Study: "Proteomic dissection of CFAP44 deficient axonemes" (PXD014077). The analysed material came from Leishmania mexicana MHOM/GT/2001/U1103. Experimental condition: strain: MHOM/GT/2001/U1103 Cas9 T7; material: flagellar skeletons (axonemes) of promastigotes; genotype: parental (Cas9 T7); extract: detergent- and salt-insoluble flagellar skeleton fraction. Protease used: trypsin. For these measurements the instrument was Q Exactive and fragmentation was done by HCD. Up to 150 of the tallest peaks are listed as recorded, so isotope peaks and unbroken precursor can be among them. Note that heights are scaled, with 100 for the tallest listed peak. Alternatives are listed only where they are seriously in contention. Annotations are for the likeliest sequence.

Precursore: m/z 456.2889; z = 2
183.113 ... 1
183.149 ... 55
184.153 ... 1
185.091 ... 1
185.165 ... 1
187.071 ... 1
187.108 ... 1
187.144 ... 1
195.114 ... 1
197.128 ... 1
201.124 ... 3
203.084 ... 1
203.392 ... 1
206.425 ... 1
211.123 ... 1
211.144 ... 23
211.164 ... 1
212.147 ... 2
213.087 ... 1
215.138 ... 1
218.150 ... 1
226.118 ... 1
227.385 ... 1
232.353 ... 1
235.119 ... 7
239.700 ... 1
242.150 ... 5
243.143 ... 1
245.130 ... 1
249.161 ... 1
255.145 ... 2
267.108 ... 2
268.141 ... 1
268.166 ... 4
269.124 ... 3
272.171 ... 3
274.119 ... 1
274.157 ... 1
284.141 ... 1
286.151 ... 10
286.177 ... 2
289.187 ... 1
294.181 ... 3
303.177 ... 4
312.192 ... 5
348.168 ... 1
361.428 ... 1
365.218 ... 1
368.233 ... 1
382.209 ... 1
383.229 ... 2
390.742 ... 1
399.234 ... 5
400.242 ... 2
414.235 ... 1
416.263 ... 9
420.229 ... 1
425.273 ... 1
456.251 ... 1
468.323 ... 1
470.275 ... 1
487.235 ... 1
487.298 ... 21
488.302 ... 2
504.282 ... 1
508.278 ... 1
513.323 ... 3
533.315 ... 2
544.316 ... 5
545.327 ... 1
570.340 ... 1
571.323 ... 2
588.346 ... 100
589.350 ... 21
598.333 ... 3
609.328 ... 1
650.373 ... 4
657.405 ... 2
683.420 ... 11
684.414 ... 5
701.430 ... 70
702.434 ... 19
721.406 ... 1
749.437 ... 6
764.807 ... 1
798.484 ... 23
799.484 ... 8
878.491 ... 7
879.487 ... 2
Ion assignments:
  183.149 a2
  184.153 a2 isotope
  187.144 internal-LT-28
  197.128 internal-LT-18
  211.144 b2
  212.147 b2 isotope
  215.138 internal-LT
  242.150 internal-LQ
  268.166 internal-LTA-18
  286.151 y2-17
  286.177 internal-LTA
  294.181 internal-PLT-18
  303.177 y2
  312.192 internal-PLT
  383.229 internal-PLTA
  390.742 y7-18^2+
  399.234 y3-17
  414.235 internal-TALQ
  416.263 y3
  425.273 b4
  470.275 y4-17
  487.298 y4
  488.302 y4 isotope
  570.340 y5-18
  571.323 y5-17
  588.346 y5
  589.350 y5 isotope
  683.420 y6-18
  701.430 y6
  702.434 y6 isotope
  798.484 y7
  799.484 y7 isotope
Candidates, best first:
1. LPLTALQR - 99%
Chemical formula: C41H74N12O11; Monoisotopic mass: 910.5600 Da; Explained intensity: 81%; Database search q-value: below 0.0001; From protein: Dynein heavy chain (LMXM_14_1060, E9APV2); Position in protein: 1159-1166; Taxon: Leishmania mexicana; Neutral mass: 910.563 Da